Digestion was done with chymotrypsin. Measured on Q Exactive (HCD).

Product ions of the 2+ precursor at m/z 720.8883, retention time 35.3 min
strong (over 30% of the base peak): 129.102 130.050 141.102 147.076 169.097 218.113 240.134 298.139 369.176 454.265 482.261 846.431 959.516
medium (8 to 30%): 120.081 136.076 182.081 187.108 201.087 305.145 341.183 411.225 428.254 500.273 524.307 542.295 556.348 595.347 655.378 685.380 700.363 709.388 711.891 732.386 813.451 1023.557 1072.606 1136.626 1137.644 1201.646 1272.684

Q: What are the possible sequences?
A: APAEILNGKEISAQ
Conf.: secure

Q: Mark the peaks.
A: 147.076 y(1), 369.176 b(4), 959.516 y(9), 169.097 b(2), 298.139 internal PAE, 846.431 y(8), 141.102 a(2), 482.261 b(5), 218.113 y(2), 240.134 b(3), 130.050 y(1)-NH3, 454.265 a(5), 732.386 y(7), 411.225 internal PAEI, 1072.606 y(10), 1136.626 b(11), 201.087 y(2)-NH3, 595.347 b(6), 1272.684 y(12), 1201.646 y(11), 341.183 a(4), 305.145 y(3), 1023.557 b(10), 709.388 b(7), 711.891 prec-H2O^2, 428.254 internal GKEI, 524.307 internal PAEIL